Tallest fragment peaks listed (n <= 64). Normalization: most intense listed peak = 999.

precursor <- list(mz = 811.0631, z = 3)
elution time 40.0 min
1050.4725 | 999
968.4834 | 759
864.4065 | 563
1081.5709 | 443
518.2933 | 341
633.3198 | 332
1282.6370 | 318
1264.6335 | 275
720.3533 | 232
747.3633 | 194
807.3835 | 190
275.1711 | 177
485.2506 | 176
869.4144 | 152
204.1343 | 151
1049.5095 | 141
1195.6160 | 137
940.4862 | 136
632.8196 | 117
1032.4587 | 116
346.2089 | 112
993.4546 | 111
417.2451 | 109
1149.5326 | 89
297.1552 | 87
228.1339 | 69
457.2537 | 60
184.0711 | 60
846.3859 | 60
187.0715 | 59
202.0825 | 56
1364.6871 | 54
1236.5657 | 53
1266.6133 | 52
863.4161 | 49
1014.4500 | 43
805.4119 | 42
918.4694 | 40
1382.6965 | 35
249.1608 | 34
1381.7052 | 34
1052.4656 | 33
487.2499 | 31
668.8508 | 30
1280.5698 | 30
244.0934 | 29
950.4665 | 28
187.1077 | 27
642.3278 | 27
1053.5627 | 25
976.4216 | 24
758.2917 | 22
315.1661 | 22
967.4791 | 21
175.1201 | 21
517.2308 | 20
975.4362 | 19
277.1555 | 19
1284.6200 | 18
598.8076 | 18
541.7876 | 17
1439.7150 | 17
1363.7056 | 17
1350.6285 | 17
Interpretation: YLAHPTEGVLNSVGEGSSN(+0.98)TAAAGK (prob. 99%)
Modified residues: deamidation on N19
Formula: C103H163N29O39
Mass error: +0.5 ppm
Intensity explained: 88%
Backbone bonds with an ion: 18 of 24
Protein: PCI domain-containing protein (SMACR_06143, A0A8S8ZEF2)
Residues whose order the peaks leave open: Y1-L2, A3-H4, P5-G8, G24-K25
Ion assignments: 184.0711 (int. NS-H2O) | 187.0715 (int. EG) | 187.1077 (y2-NH3) | 202.0825 (int. NS) | 204.1343 (y2) | 228.1339 (int. LN) | 244.0934 (int. GEG) | 249.1608 (a2) | 275.1711 (y3) | 277.1555 (b2) | 297.1552 (int. LNS-H2O) | 315.1661 (int. LNS) | 346.2089 (y4) | 417.2451 (y5) | 457.2537 (a4) | 485.2506 (b4) | 517.2308 (y12-NH3++) | 518.2933 (y6) | 632.8196 (b12-H2O++) | 633.3198 (y7) | 720.3533 (y8) | 807.3835 (y9) | 864.4065 (y10) | 869.4144 (b8) | 940.4862 (a9) | 950.4665 (b9-H2O) | 968.4834 (b9) | 975.4362 (y11-H2O) | 976.4216 (y11-NH3) | 993.4546 (y11) | 1032.4587 (y12-H2O) | 1050.4725 (y12) | 1081.5709 (b10) | 1149.5326 (y13) | 1195.6160 (b11) | 1236.5657 (y14) | 1264.6335 (b12-H2O) | 1282.6370 (b12) | 1363.7056 (b13-H2O) | 1364.6871 (b13-NH3) | 1381.7052 (b13) | 1382.6965 (b13 13C)

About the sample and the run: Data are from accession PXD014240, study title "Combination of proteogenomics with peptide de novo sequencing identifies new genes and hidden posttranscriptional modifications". Organism: Sordaria macrospora. Experimental condition: strain: R19027 (wild type); genotype: wild type; genome: PRJNA391581; material: mycelium; time: 7 days; medium: BMM liquid medium; method: trypsin digestion, pH 8. Digestion: trypsin.